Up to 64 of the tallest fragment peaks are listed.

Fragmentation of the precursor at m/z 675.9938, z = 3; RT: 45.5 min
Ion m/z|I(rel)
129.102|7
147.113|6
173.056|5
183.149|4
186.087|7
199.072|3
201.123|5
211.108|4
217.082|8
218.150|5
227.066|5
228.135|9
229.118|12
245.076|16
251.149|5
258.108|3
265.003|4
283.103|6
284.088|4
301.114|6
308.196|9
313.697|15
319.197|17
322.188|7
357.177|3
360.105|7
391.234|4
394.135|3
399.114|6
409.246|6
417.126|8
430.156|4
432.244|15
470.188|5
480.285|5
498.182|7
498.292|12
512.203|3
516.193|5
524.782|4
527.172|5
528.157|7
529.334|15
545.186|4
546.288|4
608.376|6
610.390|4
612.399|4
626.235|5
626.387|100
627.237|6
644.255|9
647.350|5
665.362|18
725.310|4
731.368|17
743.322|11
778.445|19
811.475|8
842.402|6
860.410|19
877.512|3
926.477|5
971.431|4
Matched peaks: 129.102 -> y1-18 | 147.113 -> y1 | 173.056 -> internal GD | 186.087 -> internal GQ | 201.123 -> y2-17 | 211.108 -> b2-17 | 217.082 -> internal DE-28 | 218.150 -> y2 | 227.066 -> internal DE-18 | 228.135 -> b2 | 229.118 -> internal LD | 245.076 -> internal DE | 258.108 -> internal QE | 301.114 -> internal DGQ | 308.196 -> internal PPI | 313.697 -> y6^2 | 319.197 -> y3 | 357.177 -> b3 | 360.105 -> internal DED | 409.246 -> internal PPIT | 417.126 -> internal EGDD | 430.156 -> internal QEGD | 480.285 -> internal PPITA | 512.203 -> b5-17 | 529.334 -> y5 | 608.376 -> y6-18 | 626.235 -> b6-18 | 626.387 -> y6 | 644.255 -> b6 | 725.310 -> b7-18 | 743.322 -> b7 | 811.475 -> y8 | 971.431 -> b9
Top hit: VQEGDDVLDEDGQPPITAK - 0.99
Modifications: none | Calculated monoisotopic mass: 2024.9538 Da | Intensity explained: 60% | Bond coverage: 11 of 18 | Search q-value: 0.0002 | Species: Mycobacterium tuberculosis | Precursor neutral mass: 2024.960 Da | Stretches of unproven order: V1-Q2, G4-D6, L8-D9, E10-D11, G12-Q13, P15-I16

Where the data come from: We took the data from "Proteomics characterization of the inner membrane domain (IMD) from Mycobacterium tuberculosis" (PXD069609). Material from Mycobacterium tuberculosis TBR27 was analysed. Membrane domains of Mycobacterium tuberculosis were separated by sucrose density gradient into the inner membrane domain (IMD) and the conventional plasma membrane-cell wall fraction (PM-CW). Proteomes were compared in biological triplicates. A separate IP experiment used PyrD-HA to purify IMD vesicles, with wild-type as negative control. Sample details: material: inner membrane domain fraction; medium: Middlebrook 7H9 with OADC. Digest: trypsin. Source instrument: Q Exactive.